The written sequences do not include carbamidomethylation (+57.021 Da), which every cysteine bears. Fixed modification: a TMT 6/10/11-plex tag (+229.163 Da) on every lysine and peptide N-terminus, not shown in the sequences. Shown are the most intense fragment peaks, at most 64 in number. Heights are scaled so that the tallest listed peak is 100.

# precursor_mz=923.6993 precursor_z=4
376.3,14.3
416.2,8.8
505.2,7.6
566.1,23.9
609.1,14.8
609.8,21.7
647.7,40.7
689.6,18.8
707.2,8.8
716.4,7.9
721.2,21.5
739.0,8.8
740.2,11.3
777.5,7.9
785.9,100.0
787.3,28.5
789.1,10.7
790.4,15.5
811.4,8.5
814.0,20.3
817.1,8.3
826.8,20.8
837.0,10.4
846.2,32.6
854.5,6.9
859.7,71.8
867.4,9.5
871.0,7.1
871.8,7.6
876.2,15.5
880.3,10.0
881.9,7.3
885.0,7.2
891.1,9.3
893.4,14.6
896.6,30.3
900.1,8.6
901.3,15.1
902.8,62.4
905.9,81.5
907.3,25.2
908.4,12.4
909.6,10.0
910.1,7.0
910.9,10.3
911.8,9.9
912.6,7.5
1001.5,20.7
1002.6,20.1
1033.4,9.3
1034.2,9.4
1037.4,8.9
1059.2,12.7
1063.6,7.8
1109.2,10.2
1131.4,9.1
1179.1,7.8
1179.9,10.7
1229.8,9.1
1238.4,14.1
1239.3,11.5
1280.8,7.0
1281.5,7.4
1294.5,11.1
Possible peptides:
* QFNRDVLDCVVDEMDFSSMDLDDALRK: 0.99
Molecular formula: C151[13C]8H253N39[15N]2O53S3 | Theoretical neutral mass: 3690.7734 Da | Share of listed intensity explained: 18% | Bond coverage: 12 of 26 | Source protein: IQ motif and SEC7 domain-containing protein 2 (Iqsec2, Q5DU25) | Taxon: Mus musculus | Observed mass: 3690.768 Da
Labelled peaks: 376.3 -> y1; 416.2 -> y5^2; 505.2 -> b2; 689.6 -> b9^2; 716.4 -> y4; 739.0 -> b10^2; 814.0 -> y12^2; 846.2 -> b12^2; 871.8 -> y13^2; 910.9 -> b13^2; 1001.5 -> y15^2; 1033.4 -> b15^2; 1059.2 -> y16^2; 1238.4 -> y19^2

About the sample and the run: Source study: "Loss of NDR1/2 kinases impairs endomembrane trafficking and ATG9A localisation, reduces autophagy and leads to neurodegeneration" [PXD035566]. Taxon: Mus musculus. Conditions of this sample: strain: C57BL/6J background; material: hippocampus; time: postnatal day 20; extract: total proteome (phospho-enrichment flow-through), high-pH reversed-phase fraction; tmt mix: 5 control and 5 Ndr1/2 double knockout hippocampi; fraction: high-pH fraction 4. The protease used was trypsin. Spectra were recorded on Orbitrap Eclipse using CID fragmentation. MS2 resolution: low (0.5 m/z tolerance).